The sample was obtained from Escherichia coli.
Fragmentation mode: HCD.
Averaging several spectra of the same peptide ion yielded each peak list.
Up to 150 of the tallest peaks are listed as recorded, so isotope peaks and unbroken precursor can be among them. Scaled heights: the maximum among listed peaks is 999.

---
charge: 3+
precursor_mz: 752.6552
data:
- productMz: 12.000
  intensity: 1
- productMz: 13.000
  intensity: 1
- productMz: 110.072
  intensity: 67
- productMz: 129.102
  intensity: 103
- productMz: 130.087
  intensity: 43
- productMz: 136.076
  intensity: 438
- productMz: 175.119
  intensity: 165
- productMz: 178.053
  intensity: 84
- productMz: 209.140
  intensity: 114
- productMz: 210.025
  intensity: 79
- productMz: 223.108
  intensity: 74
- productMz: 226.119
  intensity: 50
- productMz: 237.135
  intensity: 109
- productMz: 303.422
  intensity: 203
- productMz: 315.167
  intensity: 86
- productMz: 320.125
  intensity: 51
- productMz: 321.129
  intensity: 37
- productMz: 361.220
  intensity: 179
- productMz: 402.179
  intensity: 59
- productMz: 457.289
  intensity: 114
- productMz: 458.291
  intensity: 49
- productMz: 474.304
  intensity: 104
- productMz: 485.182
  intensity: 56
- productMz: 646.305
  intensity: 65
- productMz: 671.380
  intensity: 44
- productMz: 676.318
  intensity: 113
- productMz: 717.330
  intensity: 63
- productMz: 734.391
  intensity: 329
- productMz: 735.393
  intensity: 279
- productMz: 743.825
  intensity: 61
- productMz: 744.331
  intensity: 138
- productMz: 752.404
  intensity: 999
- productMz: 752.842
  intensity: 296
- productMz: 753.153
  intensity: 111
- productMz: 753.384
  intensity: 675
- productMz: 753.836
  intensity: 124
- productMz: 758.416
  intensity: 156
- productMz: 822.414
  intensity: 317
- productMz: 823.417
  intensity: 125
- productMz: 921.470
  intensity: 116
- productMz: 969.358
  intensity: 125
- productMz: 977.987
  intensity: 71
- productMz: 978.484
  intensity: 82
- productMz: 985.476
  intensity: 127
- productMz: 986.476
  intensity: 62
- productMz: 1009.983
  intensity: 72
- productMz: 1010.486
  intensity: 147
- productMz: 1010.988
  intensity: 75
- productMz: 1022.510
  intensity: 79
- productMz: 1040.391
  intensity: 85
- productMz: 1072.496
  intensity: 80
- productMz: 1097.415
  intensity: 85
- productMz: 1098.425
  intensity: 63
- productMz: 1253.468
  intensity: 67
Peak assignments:
| m/z | ion |
|---|---|
| 175.119 | y1 +R |
| 361.220 | y3 +SV |
| 474.304 | y4 +I |
| 822.414 | y7 +SNM[Oxidation] |
| 985.476 | y8 +Y |
| 1072.496 | y9 +S |
| 402.179 | b3 +YTH |
| 969.358 | b8 |
| 485.182 | b8++ |
| 1040.391 | b9 +A |
| 1097.415 | b10 +G |
| 671.380 | y6-CH4SO |
| 758.416 | y7-CH4SO |
| 921.470 | y8-CH4SO |
| 1253.468 | b12-H2O |
| 110.072 | Imm-H |
| 136.076 | Imm-Y |
| 823.417 | y7 M+1 |
| 986.476 | y8 M+1 |
| 1098.425 | b10 M+1 |
Ranked matches:
1) YTHYDSSDAGSSYSNM[Oxidation]ISVR, probability 99%
Elemental formula: C94H138N26O37S | Calculated mass: 2254.9437 Da | Share of listed intensity explained: 34% | Cleavages seen: 10 of 19 | Order not fixed by the main ion series: Y1-H3, Y4-D8, S14-M16, S18-V19